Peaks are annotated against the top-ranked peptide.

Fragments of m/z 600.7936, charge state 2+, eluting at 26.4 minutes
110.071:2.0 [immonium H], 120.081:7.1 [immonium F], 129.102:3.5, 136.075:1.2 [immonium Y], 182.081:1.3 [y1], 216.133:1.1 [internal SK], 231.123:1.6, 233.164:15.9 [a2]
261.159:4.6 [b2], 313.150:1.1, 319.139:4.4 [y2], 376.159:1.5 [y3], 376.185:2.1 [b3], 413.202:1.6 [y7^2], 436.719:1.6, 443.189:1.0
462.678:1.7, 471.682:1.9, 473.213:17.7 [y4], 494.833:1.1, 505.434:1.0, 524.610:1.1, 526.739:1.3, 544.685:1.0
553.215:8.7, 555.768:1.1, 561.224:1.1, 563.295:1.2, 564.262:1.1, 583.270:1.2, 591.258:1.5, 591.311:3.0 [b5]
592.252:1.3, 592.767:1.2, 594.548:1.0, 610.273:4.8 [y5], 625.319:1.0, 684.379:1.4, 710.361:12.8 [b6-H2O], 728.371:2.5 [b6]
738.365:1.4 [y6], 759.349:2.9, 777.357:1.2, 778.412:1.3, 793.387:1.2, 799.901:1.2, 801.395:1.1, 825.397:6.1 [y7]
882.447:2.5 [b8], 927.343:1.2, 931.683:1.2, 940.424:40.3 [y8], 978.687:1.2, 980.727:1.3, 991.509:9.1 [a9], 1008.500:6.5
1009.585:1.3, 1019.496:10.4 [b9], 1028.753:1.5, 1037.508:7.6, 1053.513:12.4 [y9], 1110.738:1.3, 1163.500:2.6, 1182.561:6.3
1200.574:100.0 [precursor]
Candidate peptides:
1. FLDSKHPGHY [99%]
Elemental formula: C56H77N15O15 | Precursor error: +0.2 ppm | Cleavages seen: 9 of 9 | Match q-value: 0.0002 | Organism: Homo sapiens | Residues whose order the peaks leave open: none

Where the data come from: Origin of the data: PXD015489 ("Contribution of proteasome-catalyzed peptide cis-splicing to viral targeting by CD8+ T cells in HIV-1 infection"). Material from Homo sapiens was analysed. The study asks whether proteasome-catalyzed peptide cis-splicing generates HLA class I-bound HIV-1 epitopes on infected cells. HLA-I peptides were immunoprecipitated from HIV-1-infected and uninfected human cell lines (C8166 T cells and CD4.221 single HLA allele transfectants) and sequenced de novo by LC-MS/MS to find spliced viral peptides. Sample details: strain: C8166; material: T cell line cells; treatment: HIV-1 IIIB infection; extract: HLA class I-bound peptides (W6/32 immunoprecipitation). The peptides were analyzed without enzymatic digestion. The mass spectrometer used for acquisition was Orbitrap Fusion Lumos.